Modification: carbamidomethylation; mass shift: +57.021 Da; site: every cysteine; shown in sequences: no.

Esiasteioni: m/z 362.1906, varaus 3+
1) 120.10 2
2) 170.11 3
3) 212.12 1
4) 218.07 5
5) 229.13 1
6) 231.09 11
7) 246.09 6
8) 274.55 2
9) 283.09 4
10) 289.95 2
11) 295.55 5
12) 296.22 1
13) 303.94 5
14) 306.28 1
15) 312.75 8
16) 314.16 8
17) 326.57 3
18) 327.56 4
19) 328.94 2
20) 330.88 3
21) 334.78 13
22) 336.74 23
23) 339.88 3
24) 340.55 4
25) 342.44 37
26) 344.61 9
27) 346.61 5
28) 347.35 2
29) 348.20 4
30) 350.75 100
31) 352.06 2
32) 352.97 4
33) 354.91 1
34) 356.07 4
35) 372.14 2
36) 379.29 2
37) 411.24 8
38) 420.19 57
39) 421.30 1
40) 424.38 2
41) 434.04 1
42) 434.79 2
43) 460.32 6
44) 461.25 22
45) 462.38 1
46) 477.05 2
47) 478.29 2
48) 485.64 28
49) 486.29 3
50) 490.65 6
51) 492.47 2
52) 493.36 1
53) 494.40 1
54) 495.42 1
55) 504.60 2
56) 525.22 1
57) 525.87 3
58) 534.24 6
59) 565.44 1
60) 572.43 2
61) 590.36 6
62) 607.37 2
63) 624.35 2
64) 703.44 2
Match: NMK[Label:13C(6)15N(2)]LEFER[Label:13C(6)15N(4)]
ID confidence: high
Elemental formula: C34[13C]12H75N7[15N]6O14S
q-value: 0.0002
Protein: Aconitate hydratase A (acnA, P63433)
Neutral mass: 1083.550 Da
Order not fixed by the main ion series: E7-R8
Identified fragments:
1) 120.10 2 "Imm-F"
2) 170.11 3 "n/a"
3) 212.12 1 "n/a"
4) 218.07 5 "a2"
5) 229.13 1 "n/a"
6) 231.09 11 "y3++"
7) 246.09 6 "b2"
8) 274.55 2 "n/a"
9) 283.09 4 "n/a"
10) 289.95 2 "n/a"
11) 295.55 5 "n/a"
12) 296.22 1 "n/a"
13) 303.94 5 "n/a"
14) 306.28 1 "n/a"
15) 312.75 8 "b5++"
16) 314.16 8 "y2"
17) 326.57 3 "n/a"
18) 327.56 4 "n/a"
19) 328.94 2 "n/a"
20) 330.88 3 "n/a"
21) 334.78 13 "n/a"
22) 336.74 23 "n/a"
23) 339.88 3 "n/a"
24) 340.55 4 "n/a"
25) 342.44 37 "n/a"
26) 344.61 9 "n/a"
27) 346.61 5 "n/a"
28) 347.35 2 "n/a"
29) 348.20 4 "n/a"
30) 350.75 100 "n/a"
31) 352.06 2 "n/a"
32) 352.97 4 "n/a"
33) 354.91 1 "n/a"
34) 356.07 4 "n/a"
35) 372.14 2 "n/a"
36) 379.29 2 "n/a"
37) 411.24 8 "n/a"
38) 420.19 57 "y6++"
39) 421.30 1 "n/a"
40) 424.38 2 "n/a"
41) 434.04 1 "n/a"
42) 434.79 2 "n/a"
43) 460.32 6 "n/a"
44) 461.25 22 "y3"
45) 462.38 1 "y3 13C"
46) 477.05 2 "n/a"
47) 478.29 2 "n/a"
48) 485.64 28 "y7++"
49) 486.29 3 "n/a"
50) 490.65 6 "n/a"
51) 492.47 2 "n/a"
52) 493.36 1 "n/a"
53) 494.40 1 "n/a"
54) 495.42 1 "n/a"
55) 504.60 2 "n/a"
56) 525.22 1 "n/a"
57) 525.87 3 "n/a"
58) 534.24 6 "n/a"
59) 565.44 1 "n/a"
60) 572.43 2 "n/a"
61) 590.36 6 "y4"
62) 607.37 2 "n/a"
63) 624.35 2 "n/a"
64) 703.44 2 "y5"

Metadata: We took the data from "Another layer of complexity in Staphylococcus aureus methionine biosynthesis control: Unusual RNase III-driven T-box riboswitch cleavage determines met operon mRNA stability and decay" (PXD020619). The biological source of the sample is Staphylococcus aureus subsp. aureus str. Newman. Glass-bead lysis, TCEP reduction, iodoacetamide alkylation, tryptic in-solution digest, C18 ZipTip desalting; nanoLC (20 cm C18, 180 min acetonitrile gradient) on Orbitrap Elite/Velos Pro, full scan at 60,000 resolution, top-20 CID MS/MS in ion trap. Protease used: trypsin. Fragmentation used: CID. Low-resolution MS/MS; allow 0.5 m/z on fragment masses.